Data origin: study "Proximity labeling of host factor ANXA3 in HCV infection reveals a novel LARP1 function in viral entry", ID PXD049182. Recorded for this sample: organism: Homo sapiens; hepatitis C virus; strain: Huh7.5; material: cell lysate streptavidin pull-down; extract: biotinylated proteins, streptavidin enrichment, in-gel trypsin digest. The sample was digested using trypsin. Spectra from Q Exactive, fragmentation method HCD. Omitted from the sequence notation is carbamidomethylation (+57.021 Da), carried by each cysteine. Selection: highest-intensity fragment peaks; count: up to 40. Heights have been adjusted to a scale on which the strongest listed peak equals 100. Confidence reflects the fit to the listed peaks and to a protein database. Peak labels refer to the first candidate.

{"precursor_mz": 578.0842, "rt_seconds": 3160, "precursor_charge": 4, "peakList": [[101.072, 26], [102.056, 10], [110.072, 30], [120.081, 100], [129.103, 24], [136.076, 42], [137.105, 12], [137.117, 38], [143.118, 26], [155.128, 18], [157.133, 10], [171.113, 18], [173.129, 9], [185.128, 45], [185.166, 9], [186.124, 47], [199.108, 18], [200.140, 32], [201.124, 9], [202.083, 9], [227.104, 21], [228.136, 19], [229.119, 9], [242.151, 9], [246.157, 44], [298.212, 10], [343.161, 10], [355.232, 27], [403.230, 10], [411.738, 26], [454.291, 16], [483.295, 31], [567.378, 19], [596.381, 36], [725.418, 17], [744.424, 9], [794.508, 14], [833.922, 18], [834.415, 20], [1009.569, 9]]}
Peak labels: 101.072: imm Q, 102.056: imm E, 120.081: imm F, 185.128: y(1), 242.151: y(4)²⁺, 343.161: internal PSSA, 355.232: y(3), 403.230: y(7)-NH3²⁺, 411.738: y(7)²⁺, 483.295: y(4), 596.381: y(5), 725.418: y(6), 744.424: b(14)²⁺, 1009.569: b(9)
Candidates, best first: {"K[Label:13C(6)15N(2)]FGVVLDEIK[Label:13C(6)15N(2)]PSSAPELQAVR[Label:13C(6)15N(4)]": "90%"}
Modified residues: a heavy SILAC label on K1, a heavy SILAC label on K10 and a heavy SILAC label on R21 | Mass error: +3.3 ppm | Intensity explained: 40% | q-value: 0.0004 | From protein: Coatomer subunit epsilon (COPE, O14579) | Precursor neutral mass: 2308.308 Da